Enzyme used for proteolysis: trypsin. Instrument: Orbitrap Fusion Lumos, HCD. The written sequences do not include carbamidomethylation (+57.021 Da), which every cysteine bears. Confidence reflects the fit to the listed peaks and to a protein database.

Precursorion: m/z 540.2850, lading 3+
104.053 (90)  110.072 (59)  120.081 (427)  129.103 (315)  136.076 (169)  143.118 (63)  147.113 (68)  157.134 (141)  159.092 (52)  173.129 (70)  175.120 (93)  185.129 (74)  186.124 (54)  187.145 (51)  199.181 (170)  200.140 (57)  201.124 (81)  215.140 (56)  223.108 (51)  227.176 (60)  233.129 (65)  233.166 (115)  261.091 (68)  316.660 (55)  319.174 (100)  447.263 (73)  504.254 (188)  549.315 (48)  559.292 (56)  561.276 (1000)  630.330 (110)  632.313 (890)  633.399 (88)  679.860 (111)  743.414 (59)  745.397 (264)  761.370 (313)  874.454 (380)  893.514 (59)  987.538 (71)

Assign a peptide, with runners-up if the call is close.
- GKEMIAMLLAGGQGSR - 0.99

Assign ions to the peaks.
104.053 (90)[imm. M]  110.072 (59)[?]  120.081 (427)[?]  129.103 (315)[?]  136.076 (169)[?]  143.118 (63)[?]  147.113 (68)[?]  157.134 (141)[IA-CO internal]  159.092 (52)[?]  173.129 (70)[?]  175.120 (93)[y1]  185.129 (74)[IA internal]  186.124 (54)[b2]  187.145 (51)[?]  199.181 (170)[LL-CO internal]  200.140 (57)[?]  201.124 (81)[?]  215.140 (56)[?]  223.108 (51)[?]  227.176 (60)[LL internal]  233.129 (65)[?]  233.166 (115)[?]  261.091 (68)[EM internal]  316.660 (55)[y7^2]  319.174 (100)[y3]  447.263 (73)[?]  504.254 (188)[y5]  549.315 (48)[?]  559.292 (56)[b5]  561.276 (1000)[y6]  630.330 (110)[b6]  632.313 (890)[y7]  633.399 (88)[?]  679.860 (111)[?]  743.414 (59)[?]  745.397 (264)[y8]  761.370 (313)[b7]  874.454 (380)[b8]  893.514 (59)[?]  987.538 (71)[b9]

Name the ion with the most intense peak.
The identity of the m/z 561.276 peak is y6: the last 6 residues (GGQGSR), charge 1+.